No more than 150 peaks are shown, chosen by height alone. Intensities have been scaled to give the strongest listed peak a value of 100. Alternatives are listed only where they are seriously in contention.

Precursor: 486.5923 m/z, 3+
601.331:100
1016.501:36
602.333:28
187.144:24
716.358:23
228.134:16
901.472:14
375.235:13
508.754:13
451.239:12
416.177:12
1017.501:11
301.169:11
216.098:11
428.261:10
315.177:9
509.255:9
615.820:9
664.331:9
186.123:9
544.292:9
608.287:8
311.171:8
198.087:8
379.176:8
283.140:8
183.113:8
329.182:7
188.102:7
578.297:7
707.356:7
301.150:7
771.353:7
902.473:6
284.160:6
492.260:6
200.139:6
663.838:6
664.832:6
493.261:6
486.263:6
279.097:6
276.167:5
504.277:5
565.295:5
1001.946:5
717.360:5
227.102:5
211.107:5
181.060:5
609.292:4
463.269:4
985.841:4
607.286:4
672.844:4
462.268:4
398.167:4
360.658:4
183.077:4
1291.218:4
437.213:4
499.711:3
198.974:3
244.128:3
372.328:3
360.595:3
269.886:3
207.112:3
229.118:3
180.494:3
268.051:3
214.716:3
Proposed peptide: INTIN(+0.98)GKDPEVTR (near certain)
Modified residues: deamidation on N5; Chemical formula: C61H104N18O23; Precursor mass error: +2.0 ppm; Backbone bonds with an ion: 10 of 12; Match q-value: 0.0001; Source protein: Transcription termination factor Rho (rho, Q8KFQ8); Location: 130-142; Stretches of unproven order: G6-K7, T12-R13
Matched peaks: 276.167 -> y2, 375.235 -> y3, 504.277 -> y4, 601.331 -> y5, 301.169 -> y5++, 716.358 -> y6, 901.472 -> y8, 451.239 -> y8++, 1016.501 -> y9, 508.754 -> y9++, 565.295 -> y10++, 615.820 -> y11++, 672.844 -> y12++, 228.134 -> b2, 329.182 -> b3, 244.128 -> y4-NH3++, 663.838 -> y12-H2O++, 664.331 -> y12-NH3++, 211.107 -> b2-NH3, 311.171 -> b3-H2O, 200.139 -> a2, 186.123 -> internal GK, 188.102 -> internal NT-CO, 198.087 -> internal NT-H2O, 216.098 -> internal NT, 227.102 -> internal PE, 229.118 -> internal IN(+0.98), 301.150 -> internal N(+0.98)GK, 416.177 -> internal N(+0.98)GKD, 509.255 -> y9++ isotope, 602.333 -> y5 isotope, 664.832 -> y12-NH3++ isotope, 717.360 -> y6 isotope, 902.473 -> y8 isotope, 1017.501 -> y9 isotope

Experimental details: The biological material was derived from Chlorobaculum tepidum TLS. Conditions of this sample: material: whole cell lysate; time: 40 hours post incubation. Protein digestion was performed with trypsin. Fragmentation was carried out by HCD.